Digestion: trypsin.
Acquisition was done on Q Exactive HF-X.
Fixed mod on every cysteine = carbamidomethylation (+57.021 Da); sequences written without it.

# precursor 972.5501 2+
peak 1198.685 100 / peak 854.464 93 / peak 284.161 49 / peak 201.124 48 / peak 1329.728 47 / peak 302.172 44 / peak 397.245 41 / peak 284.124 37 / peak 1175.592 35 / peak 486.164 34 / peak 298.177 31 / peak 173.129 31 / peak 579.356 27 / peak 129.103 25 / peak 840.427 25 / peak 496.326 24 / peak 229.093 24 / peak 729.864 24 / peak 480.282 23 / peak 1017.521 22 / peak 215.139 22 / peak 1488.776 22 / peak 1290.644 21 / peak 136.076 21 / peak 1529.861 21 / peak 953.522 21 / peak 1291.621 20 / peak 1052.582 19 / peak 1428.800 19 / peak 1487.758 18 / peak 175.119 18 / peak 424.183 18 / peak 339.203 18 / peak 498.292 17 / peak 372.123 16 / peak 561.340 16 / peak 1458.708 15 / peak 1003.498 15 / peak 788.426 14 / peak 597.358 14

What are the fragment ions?
496.33 y4; 788.43 y6 +YE; 1198.69 y10; 1329.73 y11 +M; 1428.80 y12 +V; 201.12 b2 +TV; 302.17 b3 +T; 129.10 y1-18; 284.16 b3-18; 397.25 b4-18; 498.29 b5-18; 597.36 b6-18; 173.13 a2; 215.14 int. TI; 298.18 int. PTV; 136.08 imm. Y

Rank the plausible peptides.
TVTITVMPTVIYEHIVK - 99%

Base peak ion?
m/z 1198.685 is assigned as y10, that is, the last 10 residues (PTVIYEHIVK), charge 1+.

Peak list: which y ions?
y4, y6, y10, y11 and y12.

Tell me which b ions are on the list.
b2 and b3.

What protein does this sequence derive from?
PDZ domain-containing protein (DPMN_083918, A0A9D3Y9V6, Dreissena polymorpha), residues 264 to 280.